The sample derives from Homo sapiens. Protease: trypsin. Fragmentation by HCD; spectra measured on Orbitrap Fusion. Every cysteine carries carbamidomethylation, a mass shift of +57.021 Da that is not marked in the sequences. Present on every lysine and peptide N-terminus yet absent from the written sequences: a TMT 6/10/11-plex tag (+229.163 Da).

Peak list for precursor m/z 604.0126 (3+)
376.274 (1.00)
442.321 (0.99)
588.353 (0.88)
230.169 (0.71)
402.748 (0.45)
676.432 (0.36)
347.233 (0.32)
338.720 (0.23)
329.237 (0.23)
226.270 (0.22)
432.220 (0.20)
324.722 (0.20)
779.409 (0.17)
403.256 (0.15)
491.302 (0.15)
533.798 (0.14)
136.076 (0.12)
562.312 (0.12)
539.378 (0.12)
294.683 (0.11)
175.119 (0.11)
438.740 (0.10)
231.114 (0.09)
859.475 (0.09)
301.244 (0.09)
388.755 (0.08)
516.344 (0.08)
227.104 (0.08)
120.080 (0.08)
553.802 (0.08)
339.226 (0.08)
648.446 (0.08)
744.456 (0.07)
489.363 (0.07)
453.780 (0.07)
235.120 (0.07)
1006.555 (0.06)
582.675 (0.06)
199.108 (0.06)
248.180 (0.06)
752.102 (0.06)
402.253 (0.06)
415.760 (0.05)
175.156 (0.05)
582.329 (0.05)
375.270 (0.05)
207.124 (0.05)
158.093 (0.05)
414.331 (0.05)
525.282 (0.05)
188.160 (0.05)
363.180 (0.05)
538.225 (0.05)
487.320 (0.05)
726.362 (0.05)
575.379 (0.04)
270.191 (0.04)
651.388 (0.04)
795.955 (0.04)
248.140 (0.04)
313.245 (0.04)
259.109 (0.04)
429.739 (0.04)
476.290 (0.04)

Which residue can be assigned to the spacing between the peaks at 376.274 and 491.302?
Difference 115.028, in line with aspartate (D) (residue mass 115.027).

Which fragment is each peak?
120.080: Imm-F; 207.124: int PH-CO; 230.169: intact tag; 235.120: int PH; 294.683: y3^2; 301.244: a1; 329.237: b1; 338.720: b4^2; 363.180: int PHQ; 376.274: y1; 402.748: b5^2; 414.331: a2; 442.321: b2; 476.290: b6^2; 491.302: y2; 525.282: b7-NH3^2; 533.798: b7^2; 539.378: b3; 553.802: b8-NH3^2; 562.312: b8^2; 588.353: y3; 676.432: b4; 744.456: y5; 859.475: y6; 1006.555: y7

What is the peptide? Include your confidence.
VIPHQFDGVPDK
How sure: 0.99
Other contenders: none